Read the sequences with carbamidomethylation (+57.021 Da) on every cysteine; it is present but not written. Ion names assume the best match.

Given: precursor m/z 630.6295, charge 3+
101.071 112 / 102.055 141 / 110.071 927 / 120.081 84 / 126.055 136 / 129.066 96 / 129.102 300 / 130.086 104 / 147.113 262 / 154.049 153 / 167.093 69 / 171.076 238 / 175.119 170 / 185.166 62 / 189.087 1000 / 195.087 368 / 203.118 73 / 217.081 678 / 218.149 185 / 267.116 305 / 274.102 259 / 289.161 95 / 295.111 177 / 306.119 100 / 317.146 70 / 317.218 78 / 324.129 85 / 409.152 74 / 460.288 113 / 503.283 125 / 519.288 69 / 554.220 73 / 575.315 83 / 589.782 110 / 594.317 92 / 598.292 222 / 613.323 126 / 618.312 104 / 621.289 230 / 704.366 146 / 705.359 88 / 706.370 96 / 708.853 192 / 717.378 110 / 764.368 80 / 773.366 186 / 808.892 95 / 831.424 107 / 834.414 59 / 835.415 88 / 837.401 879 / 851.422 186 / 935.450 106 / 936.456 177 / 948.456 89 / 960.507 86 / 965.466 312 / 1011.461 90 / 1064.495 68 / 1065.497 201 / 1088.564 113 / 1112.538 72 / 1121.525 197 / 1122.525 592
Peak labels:
mz,ion
147.113,y1
218.149,y2
317.218,y3
503.283,y5
618.312,y6
717.378,y7
960.507,y9
1088.564,y10
594.317,y11(2+)
708.853,y13(2+)
773.366,y14(2+)
808.892,y15(2+)
837.401,y16(2+)
217.081,b2
274.102,b3
129.102,y1-H2O
130.086,y1-NH3
764.368,y14-H2O(2+)
189.087,a2
101.071,immonium Q
102.055,immonium E
Best match: SEGAENDVQDKVDGEVAK, 0.99
PTMs: none; Chemical formula: C76H124N22O34; Explained intensity: 43%; From protein: Uncharacterized protein (pRL100147, Q1M805); Residues: 74-91; Organism: Rhizobium johnstonii; Measured neutral mass: 1888.867 Da
Probably co-isolated: HGETEWSLSGR, 2+, precursor 629.79. Ions: y1 175.119, b2 195.087, b3 324.129, y5 519.288, b5 554.220, y7 834.414, y9 1064.495, y10 1121.525

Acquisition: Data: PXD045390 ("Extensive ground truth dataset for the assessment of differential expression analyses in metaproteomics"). Digestion protease: trypsin. Spectra were acquired by HCD fragmentation; the instrument was Orbitrap Exploris 480.